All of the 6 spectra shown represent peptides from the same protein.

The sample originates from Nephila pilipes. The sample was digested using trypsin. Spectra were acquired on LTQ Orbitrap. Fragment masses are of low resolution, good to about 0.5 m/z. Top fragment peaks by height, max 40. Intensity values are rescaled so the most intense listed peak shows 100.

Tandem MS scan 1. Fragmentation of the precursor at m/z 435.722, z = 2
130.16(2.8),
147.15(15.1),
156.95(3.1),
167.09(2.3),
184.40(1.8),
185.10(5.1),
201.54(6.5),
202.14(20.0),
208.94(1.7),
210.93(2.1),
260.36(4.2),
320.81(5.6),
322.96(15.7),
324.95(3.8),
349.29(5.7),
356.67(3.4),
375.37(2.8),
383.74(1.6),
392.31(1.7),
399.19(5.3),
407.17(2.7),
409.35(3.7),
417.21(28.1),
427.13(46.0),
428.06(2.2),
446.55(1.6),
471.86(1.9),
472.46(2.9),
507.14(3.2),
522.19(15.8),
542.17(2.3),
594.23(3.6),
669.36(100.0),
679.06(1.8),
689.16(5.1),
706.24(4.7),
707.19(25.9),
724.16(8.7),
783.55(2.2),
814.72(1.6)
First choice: SNFDFIK (99%)
Annotated peaks: 130.16 -> y1-NH3, 147.15 -> y1, 185.10 -> b2-NH3, 202.14 -> b2, 260.36 -> y2, 349.29 -> b3, 407.17 -> y3, 427.13 -> prec-H2O^2+, 522.19 -> y4, 594.23 -> b5-NH3, 669.36 -> y5, 706.24 -> b6-H2O, 707.19 -> b6-NH3, 724.16 -> b6, 783.55 -> y6

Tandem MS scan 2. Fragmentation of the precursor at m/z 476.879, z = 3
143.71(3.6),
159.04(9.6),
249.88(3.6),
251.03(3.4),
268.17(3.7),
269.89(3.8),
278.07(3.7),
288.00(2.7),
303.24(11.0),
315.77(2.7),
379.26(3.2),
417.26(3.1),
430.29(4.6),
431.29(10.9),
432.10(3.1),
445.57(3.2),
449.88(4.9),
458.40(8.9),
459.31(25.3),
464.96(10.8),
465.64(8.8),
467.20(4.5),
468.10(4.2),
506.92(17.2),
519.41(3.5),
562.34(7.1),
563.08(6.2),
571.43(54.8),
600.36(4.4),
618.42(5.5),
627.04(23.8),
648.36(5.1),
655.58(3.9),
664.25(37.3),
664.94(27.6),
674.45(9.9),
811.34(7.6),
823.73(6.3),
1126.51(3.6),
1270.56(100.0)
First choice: TGEENSYETDKR (99%)
Annotated peaks: 159.04 -> b2, 288.00 -> b3, 303.24 -> y2, 417.26 -> b4, 449.88 -> y7^2+, 506.92 -> y8^2+, 519.41 -> y4, 562.34 -> y9-H2O^2+, 571.43 -> y9^2+, 627.04 -> y10-H2O^2+, 648.36 -> y5, 664.25 -> y11^2+, 811.34 -> y6, 1126.51 -> b10, 1270.56 -> y10

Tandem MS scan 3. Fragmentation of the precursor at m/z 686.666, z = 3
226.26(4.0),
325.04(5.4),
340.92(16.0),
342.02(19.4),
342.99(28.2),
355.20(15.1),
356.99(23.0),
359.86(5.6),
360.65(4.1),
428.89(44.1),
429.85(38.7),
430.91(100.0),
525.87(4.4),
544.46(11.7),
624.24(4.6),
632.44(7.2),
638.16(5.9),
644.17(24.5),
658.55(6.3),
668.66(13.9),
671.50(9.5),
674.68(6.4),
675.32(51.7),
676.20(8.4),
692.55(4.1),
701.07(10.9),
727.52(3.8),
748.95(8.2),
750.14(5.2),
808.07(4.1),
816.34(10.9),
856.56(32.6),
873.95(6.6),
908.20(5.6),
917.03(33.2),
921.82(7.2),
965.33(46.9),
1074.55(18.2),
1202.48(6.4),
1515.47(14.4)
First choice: KPSDDDNSSQKPSKPTGNR (99%)
Annotated peaks: 226.26 -> b2, 428.89 -> y8^2+, 544.46 -> y5, 644.17 -> y12^2+ or y18^3+, 658.55 -> b6, 701.07 -> y13^2+, 748.95 -> b14-H2O^2+, 816.34 -> y15^2+, 856.56 -> y8, 908.20 -> y17-H2O^2+, 917.03 -> y17^2+, 965.33 -> y18^2+, 1074.55 -> b10, 1202.48 -> b11

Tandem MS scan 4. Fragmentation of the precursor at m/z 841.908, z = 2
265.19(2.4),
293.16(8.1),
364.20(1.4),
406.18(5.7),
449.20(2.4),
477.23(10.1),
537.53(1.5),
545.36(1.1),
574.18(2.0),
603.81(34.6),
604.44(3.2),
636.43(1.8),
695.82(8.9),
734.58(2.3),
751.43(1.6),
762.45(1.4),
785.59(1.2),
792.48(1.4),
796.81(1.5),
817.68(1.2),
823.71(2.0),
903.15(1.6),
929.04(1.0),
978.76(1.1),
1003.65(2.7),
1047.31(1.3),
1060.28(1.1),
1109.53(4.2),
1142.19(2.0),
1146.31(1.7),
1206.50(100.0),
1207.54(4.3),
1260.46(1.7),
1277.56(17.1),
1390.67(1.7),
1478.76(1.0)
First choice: YEIAPPNFDVNFEK (99%)
Annotated peaks: 265.19 -> a2, 293.16 -> b2, 449.20 -> a4, 477.23 -> b4, 603.81 -> y10^2+, 695.82 -> y12^2+, 1109.53 -> y9, 1206.50 -> y10, 1207.54 -> y10 iso1, 1277.56 -> y11

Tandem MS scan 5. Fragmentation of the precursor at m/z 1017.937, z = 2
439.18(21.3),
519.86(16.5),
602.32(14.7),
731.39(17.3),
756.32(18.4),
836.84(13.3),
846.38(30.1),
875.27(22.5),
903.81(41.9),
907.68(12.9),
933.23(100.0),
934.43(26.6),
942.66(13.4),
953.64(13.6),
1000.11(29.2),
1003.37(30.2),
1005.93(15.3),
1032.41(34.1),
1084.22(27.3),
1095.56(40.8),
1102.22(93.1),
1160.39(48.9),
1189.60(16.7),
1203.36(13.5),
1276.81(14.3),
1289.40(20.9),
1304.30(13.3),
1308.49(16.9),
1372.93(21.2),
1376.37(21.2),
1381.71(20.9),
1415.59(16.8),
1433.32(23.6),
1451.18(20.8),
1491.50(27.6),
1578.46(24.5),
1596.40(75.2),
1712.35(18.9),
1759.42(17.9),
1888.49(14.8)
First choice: DILDSDSEQVSDEYYEK (99%)
Annotated peaks: 439.18 -> y3 or b4-H2O, 602.32 -> y4, 731.39 -> y5, 846.38 -> y6, 875.27 -> b8, 903.81 -> y15^2+, 933.23 -> y7, 934.43 -> y7 iso1, 1003.37 -> b9, 1032.41 -> y8, 1084.22 -> b10-H2O, 1102.22 -> b10, 1160.39 -> y9, 1189.60 -> b11, 1289.40 -> y10, 1304.30 -> b12, 1376.37 -> y11, 1415.59 -> b13-H2O, 1433.32 -> b13, 1491.50 -> y12, 1578.46 -> y13, 1596.40 -> b14, 1759.42 -> b15, 1888.49 -> b16

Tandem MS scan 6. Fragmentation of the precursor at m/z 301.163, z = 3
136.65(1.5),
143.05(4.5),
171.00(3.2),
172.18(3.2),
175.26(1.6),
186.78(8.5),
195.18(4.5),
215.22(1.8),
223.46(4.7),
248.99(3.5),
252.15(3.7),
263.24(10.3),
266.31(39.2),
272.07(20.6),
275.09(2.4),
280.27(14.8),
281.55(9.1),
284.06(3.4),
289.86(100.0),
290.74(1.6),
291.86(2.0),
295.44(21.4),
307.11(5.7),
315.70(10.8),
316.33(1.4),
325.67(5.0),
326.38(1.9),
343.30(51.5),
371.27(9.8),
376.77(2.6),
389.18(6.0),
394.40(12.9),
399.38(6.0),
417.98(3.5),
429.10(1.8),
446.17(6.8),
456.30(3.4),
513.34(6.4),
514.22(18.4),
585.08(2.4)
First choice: NHHGIAPR (99%)
Annotated peaks: 172.18 -> y3^2+, 195.18 -> b3^2+, 252.15 -> b2, 263.24 -> y7^3+, 272.07 -> y2, 280.27 -> b5^2+, 295.44 -> prec-H2O^3+, 315.70 -> b6^2+, 325.67 -> y6^2+, 343.30 -> y3, 371.27 -> b3-H2O, 389.18 -> b3, 394.40 -> y7^2+, 446.17 -> b4, 456.30 -> y4, 513.34 -> y5

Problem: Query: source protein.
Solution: Uncharacterized protein (AVEN_51538_1, A0A8X6TCS2).